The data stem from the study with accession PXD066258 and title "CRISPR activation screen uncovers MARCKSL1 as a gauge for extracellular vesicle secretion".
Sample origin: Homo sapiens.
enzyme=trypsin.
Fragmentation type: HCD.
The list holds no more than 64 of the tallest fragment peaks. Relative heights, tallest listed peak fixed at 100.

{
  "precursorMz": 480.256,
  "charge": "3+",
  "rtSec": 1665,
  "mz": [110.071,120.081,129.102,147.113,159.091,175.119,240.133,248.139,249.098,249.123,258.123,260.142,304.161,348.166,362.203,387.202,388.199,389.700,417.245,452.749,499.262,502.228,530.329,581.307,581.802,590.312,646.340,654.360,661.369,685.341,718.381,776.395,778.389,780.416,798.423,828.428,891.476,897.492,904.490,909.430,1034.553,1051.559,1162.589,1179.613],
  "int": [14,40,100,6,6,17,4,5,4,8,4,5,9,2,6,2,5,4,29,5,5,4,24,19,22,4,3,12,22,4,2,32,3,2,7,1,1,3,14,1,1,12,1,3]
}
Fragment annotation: y1 (175.119) | y2 (304.161) | y3 (417.245) | y4 (530.329) | y5 (661.369) | y6 (776.395) | y7 (904.490) | y7 2+ (452.749) | y8 (1051.559) | y9 (1179.613) | y9 2+ (590.312) | y10 2+ (654.360) | b2 (260.142) | b3 (388.199) | b6 (778.389) | b6 2+ (389.700) | b7 (909.430) | y9-NH3 (1162.589) | y9-H2O 2+ (581.307) | y9-NH3 2+ (581.802) | b5-NH3 (646.340) | F immonium (120.081)
ID: MKQFKDMLLER
Conf.: confident
Also possible: none
PTMs: none; Molecular formula: C63H107N17O17S2; Share of listed intensity explained: 60%; Bond coverage: 10 of 10; Protein: Transcription elongation regulator 1 (TCERG1, O14776); Species: Homo sapiens; Observed mass: 1437.746 Da; Order taken from the database: none